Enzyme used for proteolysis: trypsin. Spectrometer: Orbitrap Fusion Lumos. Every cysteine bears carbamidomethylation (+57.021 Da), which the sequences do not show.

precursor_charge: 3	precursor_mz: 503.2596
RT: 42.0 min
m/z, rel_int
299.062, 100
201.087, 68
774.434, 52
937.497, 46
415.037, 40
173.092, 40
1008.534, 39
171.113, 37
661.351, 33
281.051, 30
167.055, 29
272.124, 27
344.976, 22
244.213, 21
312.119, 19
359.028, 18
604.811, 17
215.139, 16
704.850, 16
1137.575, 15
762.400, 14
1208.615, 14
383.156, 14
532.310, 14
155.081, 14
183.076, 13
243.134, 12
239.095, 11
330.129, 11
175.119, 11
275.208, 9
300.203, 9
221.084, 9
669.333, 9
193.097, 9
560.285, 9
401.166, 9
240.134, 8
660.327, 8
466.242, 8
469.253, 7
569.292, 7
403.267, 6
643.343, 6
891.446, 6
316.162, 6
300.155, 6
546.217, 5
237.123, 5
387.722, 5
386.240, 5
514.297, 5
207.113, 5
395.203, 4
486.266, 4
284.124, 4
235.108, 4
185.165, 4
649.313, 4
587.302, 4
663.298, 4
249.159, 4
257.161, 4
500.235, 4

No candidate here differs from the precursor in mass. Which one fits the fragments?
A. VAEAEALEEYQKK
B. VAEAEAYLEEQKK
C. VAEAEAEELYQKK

B fits best.

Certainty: 0.99
Interpreted peaks:
* 171.113 = b(2)
* 272.124 = internal-AEA
* 275.208 = y(2)
* 300.155 = b(3)
* 312.119 = internal-EAE-H2O
* 330.129 = internal-EAE
* 386.240 = y(3)-NH3
* 387.722 = y(6) 2+
* 401.166 = internal-AEAE
* 403.267 = y(3)
* 469.253 = y(7) 2+
* 500.235 = b(5)
* 514.297 = y(4)-H2O
* 532.310 = y(4)
* 560.285 = y(9)-H2O 2+
* 569.292 = y(9) 2+
* 604.811 = y(10) 2+
* 643.343 = y(5)-H2O
* 660.327 = y(11)-H2O 2+
* 661.351 = y(5)
* 669.333 = y(11) 2+
* 704.850 = y(12) 2+
* 774.434 = y(6)
* 937.497 = y(7)
* 1008.534 = y(8)
* 1137.575 = y(9)
* 1208.615 = y(10)